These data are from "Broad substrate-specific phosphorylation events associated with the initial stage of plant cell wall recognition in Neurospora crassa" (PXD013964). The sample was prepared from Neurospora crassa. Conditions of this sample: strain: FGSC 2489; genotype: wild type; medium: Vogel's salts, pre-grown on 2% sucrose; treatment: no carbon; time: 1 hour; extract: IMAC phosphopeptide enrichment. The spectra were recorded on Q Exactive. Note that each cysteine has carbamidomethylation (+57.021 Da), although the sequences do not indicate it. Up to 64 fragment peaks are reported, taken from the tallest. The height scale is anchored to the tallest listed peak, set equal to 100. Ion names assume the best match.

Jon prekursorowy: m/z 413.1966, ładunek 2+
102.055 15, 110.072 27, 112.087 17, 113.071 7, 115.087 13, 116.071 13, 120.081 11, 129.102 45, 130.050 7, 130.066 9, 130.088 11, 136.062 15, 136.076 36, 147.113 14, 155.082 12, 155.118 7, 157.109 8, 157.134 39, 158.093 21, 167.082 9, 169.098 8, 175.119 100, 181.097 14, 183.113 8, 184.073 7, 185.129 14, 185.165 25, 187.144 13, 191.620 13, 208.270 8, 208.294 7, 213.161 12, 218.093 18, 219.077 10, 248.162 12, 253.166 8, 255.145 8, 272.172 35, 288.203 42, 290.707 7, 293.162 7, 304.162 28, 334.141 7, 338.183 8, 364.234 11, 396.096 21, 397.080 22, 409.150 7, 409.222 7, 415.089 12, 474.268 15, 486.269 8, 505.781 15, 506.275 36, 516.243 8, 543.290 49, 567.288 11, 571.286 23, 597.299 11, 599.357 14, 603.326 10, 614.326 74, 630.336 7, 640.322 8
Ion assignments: 102.055 [imm. E], 112.087 [imm. R-NH3], 157.109 [y1-H2O], 157.134 [a2], 158.093 [y1-NH3], 175.119 [y1], 185.129 [b2], 288.203 [y2], 409.150 [b4], 474.268 [y4], 543.290 [y5-H3PO4], 614.326 [y6-H3PO4]
What it could be:
#1 LAS(+79.97)GELR | very high
Mods: phosphorylation on S3; Molecular formula: C31H57N10O14P; Theoretical neutral mass: 824.3793 Da; Mass error: -0.8 ppm; Explained intensity: 36%; Measured neutral mass: 824.379 Da